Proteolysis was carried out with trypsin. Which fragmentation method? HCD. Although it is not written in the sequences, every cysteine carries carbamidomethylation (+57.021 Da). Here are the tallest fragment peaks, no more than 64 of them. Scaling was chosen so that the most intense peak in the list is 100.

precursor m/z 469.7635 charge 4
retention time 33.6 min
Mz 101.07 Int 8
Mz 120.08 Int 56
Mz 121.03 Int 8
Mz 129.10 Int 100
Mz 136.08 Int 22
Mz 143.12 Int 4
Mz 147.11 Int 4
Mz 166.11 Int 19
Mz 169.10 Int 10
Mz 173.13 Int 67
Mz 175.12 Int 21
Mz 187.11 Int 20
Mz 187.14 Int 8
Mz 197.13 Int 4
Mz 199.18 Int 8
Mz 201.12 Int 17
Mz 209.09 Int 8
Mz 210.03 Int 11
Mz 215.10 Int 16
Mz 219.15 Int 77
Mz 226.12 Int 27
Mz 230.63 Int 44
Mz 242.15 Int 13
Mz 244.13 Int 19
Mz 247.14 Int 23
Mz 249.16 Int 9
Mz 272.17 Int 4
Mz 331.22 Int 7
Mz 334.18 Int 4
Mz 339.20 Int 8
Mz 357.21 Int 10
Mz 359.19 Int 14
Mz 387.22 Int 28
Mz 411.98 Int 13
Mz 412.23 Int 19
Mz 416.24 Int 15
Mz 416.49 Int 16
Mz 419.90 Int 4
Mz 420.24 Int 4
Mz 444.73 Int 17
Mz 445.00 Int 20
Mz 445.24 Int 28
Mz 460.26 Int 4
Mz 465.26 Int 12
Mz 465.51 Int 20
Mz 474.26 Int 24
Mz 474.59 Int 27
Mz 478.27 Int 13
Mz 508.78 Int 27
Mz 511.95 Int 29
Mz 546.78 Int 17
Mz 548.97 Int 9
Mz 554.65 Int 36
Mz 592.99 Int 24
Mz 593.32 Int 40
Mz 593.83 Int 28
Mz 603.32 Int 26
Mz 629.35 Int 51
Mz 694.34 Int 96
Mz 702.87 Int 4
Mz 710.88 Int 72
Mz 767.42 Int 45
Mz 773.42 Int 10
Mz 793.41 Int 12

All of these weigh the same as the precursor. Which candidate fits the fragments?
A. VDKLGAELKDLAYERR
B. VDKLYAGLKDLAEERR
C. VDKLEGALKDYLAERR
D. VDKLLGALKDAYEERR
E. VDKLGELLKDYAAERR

Select B (VDKLYAGLKDLAEERR).

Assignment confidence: 99%
Fragment annotation: 136.08 -> imm(Y) | 166.11 -> y2(2+) | 175.12 -> y1 | 187.11 -> a2 | 215.10 -> b2 | 230.63 -> y3(2+) | 242.15 -> AGL internal | 331.22 -> y2 | 357.21 -> DKL internal | 387.22 -> y6(2+) | 416.24 -> y14(4+) | 416.49 -> y14(4+)+i | 419.90 -> y11(3+) | 420.24 -> y11(3+)+i | 444.73 -> y7(2+) | 445.00 -> y15(4+) | 460.26 -> y3 | 465.26 -> p-18(4+) | 465.51 -> p-17(4+) | 474.26 -> y12(3+) | 474.59 -> y12(3+)+i | 508.78 -> y8(2+) | 511.95 -> y13(3+) | 554.65 -> y14(3+) | 592.99 -> y15(3+) | 593.32 -> y15(3+)+i | 593.83 -> y10(2+) | 629.35 -> y11(2+) | 710.88 -> y12(2+) | 767.42 -> y13(2+) | 773.42 -> y6